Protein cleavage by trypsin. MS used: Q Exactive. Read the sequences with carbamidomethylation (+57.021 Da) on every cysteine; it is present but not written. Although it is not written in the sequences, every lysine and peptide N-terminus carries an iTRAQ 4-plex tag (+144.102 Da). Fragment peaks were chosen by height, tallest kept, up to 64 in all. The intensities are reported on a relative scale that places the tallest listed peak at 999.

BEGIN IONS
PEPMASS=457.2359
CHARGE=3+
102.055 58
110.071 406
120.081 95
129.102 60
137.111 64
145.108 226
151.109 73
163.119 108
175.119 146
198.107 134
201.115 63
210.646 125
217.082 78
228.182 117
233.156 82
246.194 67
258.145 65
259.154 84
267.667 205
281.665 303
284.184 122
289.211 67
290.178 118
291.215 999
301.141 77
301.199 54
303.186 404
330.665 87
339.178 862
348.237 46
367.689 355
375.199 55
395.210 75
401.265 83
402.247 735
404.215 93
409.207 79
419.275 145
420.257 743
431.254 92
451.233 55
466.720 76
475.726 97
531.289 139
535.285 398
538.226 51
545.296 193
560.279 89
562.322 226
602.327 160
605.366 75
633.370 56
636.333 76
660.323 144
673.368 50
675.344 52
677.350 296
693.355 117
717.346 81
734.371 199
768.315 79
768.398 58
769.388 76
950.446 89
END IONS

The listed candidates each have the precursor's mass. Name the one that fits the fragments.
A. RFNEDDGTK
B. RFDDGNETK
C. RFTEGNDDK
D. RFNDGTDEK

D, sequence RFNDGTDEK.

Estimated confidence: 0.99
Labelled peaks: imm. E 102.055; imm. F 120.081; whole tag 145.108; b(1)++ 151.109; internal TD 217.082; b(3)++ 281.665; y(1) 291.215; b(4)-NH3++ 330.665; b(4)++ 339.178; b(5)++ 367.689; y(2)-H2O 402.247; b(6)-H2O++ 409.207; y(2) 420.257; b(2)-NH3 431.254; precursor-H2O+++ 451.233; b(7)-H2O++ 466.720; b(7)++ 475.726; y(3) 535.285; b(3)-NH3 545.296; b(3) 562.322; y(4) 636.333; b(4)-NH3 660.323; y(5)-H2O 675.344; b(4) 677.350; y(5) 693.355; b(5)-NH3 717.346; b(5) 734.371; b(7) 950.446